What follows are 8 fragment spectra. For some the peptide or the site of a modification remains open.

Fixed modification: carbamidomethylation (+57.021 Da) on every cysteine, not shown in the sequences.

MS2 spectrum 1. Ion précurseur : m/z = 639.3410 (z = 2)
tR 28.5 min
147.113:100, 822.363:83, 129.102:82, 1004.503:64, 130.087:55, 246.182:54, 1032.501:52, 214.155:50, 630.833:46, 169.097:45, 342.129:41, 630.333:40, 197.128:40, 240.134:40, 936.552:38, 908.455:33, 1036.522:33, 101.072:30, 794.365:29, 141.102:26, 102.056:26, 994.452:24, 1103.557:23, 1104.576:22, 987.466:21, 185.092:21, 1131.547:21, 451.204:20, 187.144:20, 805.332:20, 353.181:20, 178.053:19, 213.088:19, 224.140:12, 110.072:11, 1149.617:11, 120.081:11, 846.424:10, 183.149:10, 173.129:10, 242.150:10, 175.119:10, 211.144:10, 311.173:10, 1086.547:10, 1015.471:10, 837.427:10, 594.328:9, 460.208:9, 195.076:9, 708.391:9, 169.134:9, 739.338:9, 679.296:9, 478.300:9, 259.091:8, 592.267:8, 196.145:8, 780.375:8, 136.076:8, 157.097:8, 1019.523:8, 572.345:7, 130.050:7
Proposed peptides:
1. QLQAETEPIVK + a sodium ion in place of a proton (+21.982 Da) (site open)	highly likely, 90%
Protein match: Eukaryotic translation initiation factor 3 subunit E (EIF3E, P60228)
Protein positions: 83-93
Organism: Homo sapiens
Marked peaks:
147.113:100 [y1], 822.363:83 [b7], 129.102:82 [y1-18], 1004.503:64 [a9], 130.087:55 [y1-17], 246.182:54 [y2], 1032.501:52 [b9], 214.155:50 [a2], 630.833:46 [prec-17(2+)], 169.097:45 [n/a], 342.129:41 [n/a], 630.333:40 [prec-18(2+)], 197.128:40 [n/a], 240.134:40 [n/a], 936.552:38 [n/a], 908.455:33 [y8], 1036.522:33 [y9], 101.072:30 [a1], 794.365:29 [a7], 141.102:26 [n/a], 102.056:26 [Imm-E], 994.452:24 [n/a], 1103.557:23 [n/a], 1104.576:22 [n/a], 987.466:21 [n/a], 185.092:21 [n/a], 1131.547:21 [b10], 451.204:20 [n/a], 187.144:20 [n/a], 805.332:20 [b7-17], 353.181:20 [b3-17], 178.053:19 [n/a], 213.088:19 [n/a], 224.140:12 [b2-18], 110.072:11 [n/a], 1149.617:11 [y10], 120.081:11 [n/a], 846.424:10 [n/a], 183.149:10 [PI-28 internal], 173.129:10 [n/a], 242.150:10 [b2], 175.119:10 [n/a], 211.144:10 [PI internal], 311.173:10 [n/a], 1086.547:10 [n/a], 1015.471:10 [b9-17], 837.427:10 [y7], 594.328:9 [n/a], 460.208:9 [n/a], 195.076:9 [n/a], 708.391:9 [y6], 169.134:9 [n/a], 739.338:9 [n/a], 679.296:9 [n/a], 478.300:9 [n/a], 259.091:8 [n/a], 592.267:8 [n/a], 196.145:8 [n/a], 780.375:8 [n/a], 136.076:8 [n/a], 157.097:8 [n/a], 1019.523:8 [n/a], 572.345:7 [n/a], 130.050:7 [n/a]

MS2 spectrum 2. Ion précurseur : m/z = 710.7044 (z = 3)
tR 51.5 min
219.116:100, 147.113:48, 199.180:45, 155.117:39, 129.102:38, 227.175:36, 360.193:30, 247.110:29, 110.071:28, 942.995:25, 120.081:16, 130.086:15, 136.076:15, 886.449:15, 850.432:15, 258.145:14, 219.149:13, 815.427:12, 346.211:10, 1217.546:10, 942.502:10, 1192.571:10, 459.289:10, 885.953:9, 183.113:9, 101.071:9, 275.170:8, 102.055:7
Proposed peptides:
1. M[Oxidation]VLAAAGGVEHQQLLDLAQK and a sodium ion in place of a proton (+21.982 Da), position not fixed by the fragments	about even, 40%
Marked peaks:
219.116:100 [a2], 147.113:48 [y1], 199.180:45 [LL-28 internal], 155.117:39 [n/a], 129.102:38 [y1-18], 227.175:36 [LL internal], 360.193:30 [b3], 247.110:29 [b2], 110.071:28 [Imm-H], 942.995:25 [n/a], 120.081:16 [n/a], 130.086:15 [y1-17], 136.076:15 [n/a], 886.449:15 [y17(2+) M+1], 850.432:15 [y16(2+)], 258.145:14 [y2-17], 219.149:13 [n/a], 815.427:12 [n/a], 346.211:10 [y3], 1217.546:10 [n/a], 942.502:10 [y18(2+)], 1192.571:10 [n/a], 459.289:10 [y4], 885.953:9 [y17(2+)], 183.113:9 [b2-64], 101.071:9 [Imm-Q], 275.170:8 [y2], 102.055:7 [n/a]

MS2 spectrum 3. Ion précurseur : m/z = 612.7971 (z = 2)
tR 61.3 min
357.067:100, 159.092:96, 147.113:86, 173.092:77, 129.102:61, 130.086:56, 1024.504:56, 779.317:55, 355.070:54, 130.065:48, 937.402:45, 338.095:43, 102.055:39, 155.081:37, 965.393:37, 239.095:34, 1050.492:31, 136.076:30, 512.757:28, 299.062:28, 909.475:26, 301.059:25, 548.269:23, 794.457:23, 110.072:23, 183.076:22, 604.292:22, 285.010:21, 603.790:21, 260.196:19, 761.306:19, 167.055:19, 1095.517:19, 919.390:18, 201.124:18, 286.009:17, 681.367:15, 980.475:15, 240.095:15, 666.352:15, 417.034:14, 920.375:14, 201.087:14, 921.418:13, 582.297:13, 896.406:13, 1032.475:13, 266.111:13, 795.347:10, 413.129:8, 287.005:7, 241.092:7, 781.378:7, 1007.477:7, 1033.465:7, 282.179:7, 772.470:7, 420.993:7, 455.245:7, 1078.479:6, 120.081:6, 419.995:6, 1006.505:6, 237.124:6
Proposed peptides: no peptide assigned

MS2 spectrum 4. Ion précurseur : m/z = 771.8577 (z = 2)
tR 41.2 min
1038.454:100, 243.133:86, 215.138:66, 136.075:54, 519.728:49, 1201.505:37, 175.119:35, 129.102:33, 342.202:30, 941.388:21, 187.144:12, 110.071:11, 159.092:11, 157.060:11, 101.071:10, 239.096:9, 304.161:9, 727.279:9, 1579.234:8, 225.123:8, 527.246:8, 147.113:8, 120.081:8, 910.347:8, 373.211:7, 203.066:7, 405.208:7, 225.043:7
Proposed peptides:
1. ELVYPPDYNPEGK + a sodium ion in place of a proton (+21.982 Da) (site open)	about even, 40%
Marked peaks:
1038.454:100 [y9], 243.133:86 [b2], 215.138:66 [a2], 136.075:54 [Imm-Y], 519.728:49 [y9(2+)], 1201.505:37 [y10], 175.119:35 [n/a], 129.102:33 [y1-18], 342.202:30 [b3], 941.388:21 [y8], 187.144:12 [n/a], 110.071:11 [n/a], 159.092:11 [n/a], 157.060:11 [n/a], 101.071:10 [n/a], 239.096:9 [n/a], 304.161:9 [n/a], 727.279:9 [n/a], 1579.234:8 [n/a], 225.123:8 [b2-18], 527.246:8 [y5-17], 147.113:8 [y1], 120.081:8 [n/a], 910.347:8 [n/a], 373.211:7 [n/a], 203.066:7 [n/a], 405.208:7 [n/a], 225.043:7 [n/a]

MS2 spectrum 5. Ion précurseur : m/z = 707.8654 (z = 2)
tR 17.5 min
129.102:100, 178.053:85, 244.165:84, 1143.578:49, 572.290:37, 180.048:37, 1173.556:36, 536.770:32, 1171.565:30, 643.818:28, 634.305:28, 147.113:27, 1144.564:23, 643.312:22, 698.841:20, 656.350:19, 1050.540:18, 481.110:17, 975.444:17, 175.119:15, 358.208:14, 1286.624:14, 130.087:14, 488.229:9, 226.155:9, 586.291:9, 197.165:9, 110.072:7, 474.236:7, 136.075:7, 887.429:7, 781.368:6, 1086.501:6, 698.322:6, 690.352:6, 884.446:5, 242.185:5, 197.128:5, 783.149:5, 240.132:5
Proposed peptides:
1. KISSDLDGHPVPK and a sodium ion in place of a proton (+21.982 Da), position not fixed by the fragments	highly likely, 90%
Protein match: Transketolase (TKT, P29401)
Protein positions: 102-114
Organism: Homo sapiens
Marked peaks:
129.102:100 [y1-18], 178.053:85 [n/a], 244.165:84 [y2], 1143.578:49 [a11], 572.290:37 [n/a], 180.048:37 [n/a], 1173.556:36 [y11], 536.770:32 [n/a], 1171.565:30 [b11], 643.818:28 [y12(2+)], 634.305:28 [n/a], 147.113:27 [y1], 1144.564:23 [n/a], 643.312:22 [n/a], 698.841:20 [n/a], 656.350:19 [n/a], 1050.540:18 [n/a], 481.110:17 [n/a], 975.444:17 [b9], 175.119:15 [n/a], 358.208:14 [n/a], 1286.624:14 [y12], 130.087:14 [y1-17], 488.229:9 [b9(2+)], 226.155:9 [y2-18], 586.291:9 [b11(2+)], 197.165:9 [n/a], 110.072:7 [Imm-H], 474.236:7 [n/a], 136.075:7 [n/a], 887.429:7 [n/a], 781.368:6 [b7], 1086.501:6 [y10], 698.322:6 [n/a], 690.352:6 [n/a], 884.446:5 [y8], 242.185:5 [b2], 197.128:5 [n/a], 783.149:5 [n/a], 240.132:5 [n/a]

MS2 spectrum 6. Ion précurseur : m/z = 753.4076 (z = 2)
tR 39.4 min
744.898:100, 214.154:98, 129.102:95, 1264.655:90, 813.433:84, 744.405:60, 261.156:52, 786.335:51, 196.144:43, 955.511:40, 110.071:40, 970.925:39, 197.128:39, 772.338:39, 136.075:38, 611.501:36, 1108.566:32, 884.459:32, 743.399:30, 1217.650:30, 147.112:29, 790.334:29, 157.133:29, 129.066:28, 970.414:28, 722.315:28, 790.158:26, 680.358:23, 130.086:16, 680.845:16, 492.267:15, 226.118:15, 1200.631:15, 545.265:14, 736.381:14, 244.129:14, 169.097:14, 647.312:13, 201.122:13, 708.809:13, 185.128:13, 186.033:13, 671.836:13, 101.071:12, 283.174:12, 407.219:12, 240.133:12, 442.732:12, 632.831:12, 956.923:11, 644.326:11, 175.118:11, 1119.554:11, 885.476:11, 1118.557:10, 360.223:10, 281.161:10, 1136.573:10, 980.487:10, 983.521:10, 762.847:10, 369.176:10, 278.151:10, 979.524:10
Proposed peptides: unknown

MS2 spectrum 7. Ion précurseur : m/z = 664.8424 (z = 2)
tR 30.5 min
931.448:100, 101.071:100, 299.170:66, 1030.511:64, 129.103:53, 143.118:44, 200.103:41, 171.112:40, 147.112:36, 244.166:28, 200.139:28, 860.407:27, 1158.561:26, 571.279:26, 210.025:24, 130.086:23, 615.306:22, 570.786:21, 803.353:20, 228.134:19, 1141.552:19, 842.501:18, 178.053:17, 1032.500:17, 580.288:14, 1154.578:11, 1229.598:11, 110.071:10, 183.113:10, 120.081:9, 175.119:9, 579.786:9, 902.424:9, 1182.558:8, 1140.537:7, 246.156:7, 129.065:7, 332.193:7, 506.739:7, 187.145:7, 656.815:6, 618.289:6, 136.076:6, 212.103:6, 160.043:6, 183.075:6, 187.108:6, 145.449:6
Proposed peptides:
1. VAQVAEITYGQK + a sodium ion in place of a proton (+21.982 Da) (site open)	highly likely, 90%
Protein match: Erlin-2 (ERLIN2, O94905)
Protein positions: 221-232
Organism: Homo sapiens
Marked peaks:
931.448:100 [y8], 101.071:100 [Imm-Q], 299.170:66 [b3], 1030.511:64 [y9], 129.103:53 [y1-18], 143.118:44 [a2], 200.103:41 [AQ internal], 171.112:40 [b2], 147.112:36 [y1], 244.166:28 [n/a], 200.139:28 [QV-28 internal], 860.407:27 [y7], 1158.561:26 [y10], 571.279:26 [y10-17(2+)], 210.025:24 [n/a], 130.086:23 [y1-17], 615.306:22 [y11(2+)], 570.786:21 [y10-18(2+)], 803.353:20 [n/a], 228.134:19 [QV internal], 1141.552:19 [y10-17], 842.501:18 [n/a], 178.053:17 [n/a], 1032.500:17 [n/a], 580.288:14 [n/a], 1154.578:11 [a11], 1229.598:11 [y11], 110.071:10 [n/a], 183.113:10 [n/a], 120.081:9 [n/a], 175.119:9 [n/a], 579.786:9 [y10(2+)], 902.424:9 [n/a], 1182.558:8 [b11], 1140.537:7 [y10-18], 246.156:7 [n/a], 129.065:7 [n/a], 332.193:7 [y3], 506.739:7 [n/a], 187.145:7 [n/a], 656.815:6 [n/a], 618.289:6 [n/a], 136.076:6 [Imm-Y], 212.103:6 [n/a], 160.043:6 [n/a], 183.075:6 [n/a], 187.108:6 [n/a], 145.449:6 [n/a]

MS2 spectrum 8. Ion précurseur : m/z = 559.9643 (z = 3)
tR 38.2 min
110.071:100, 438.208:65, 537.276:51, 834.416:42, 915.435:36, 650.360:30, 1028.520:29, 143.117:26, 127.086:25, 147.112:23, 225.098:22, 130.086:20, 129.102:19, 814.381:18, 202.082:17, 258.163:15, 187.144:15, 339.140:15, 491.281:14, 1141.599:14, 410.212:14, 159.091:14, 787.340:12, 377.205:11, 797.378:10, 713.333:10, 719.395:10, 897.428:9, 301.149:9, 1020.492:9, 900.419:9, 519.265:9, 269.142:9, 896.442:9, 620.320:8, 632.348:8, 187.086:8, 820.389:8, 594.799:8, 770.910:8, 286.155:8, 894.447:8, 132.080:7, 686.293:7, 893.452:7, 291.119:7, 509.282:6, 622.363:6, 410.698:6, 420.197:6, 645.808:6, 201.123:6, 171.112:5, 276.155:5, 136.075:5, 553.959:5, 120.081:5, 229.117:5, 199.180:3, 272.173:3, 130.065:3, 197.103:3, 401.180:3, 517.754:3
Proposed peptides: unknown

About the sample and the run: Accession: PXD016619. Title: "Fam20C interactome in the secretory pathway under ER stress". Organism of origin: Homo sapiens. Sample details: strain: HepG2; material: cells; genotype: FLAG-tagged Fam20C overexpression; extract: anti-FLAG immunoprecipitation, in-gel digest. Peptides were generated by digestion with trypsin. The mass spectrometer used was Q Exactive, with HCD as the fragmentation method.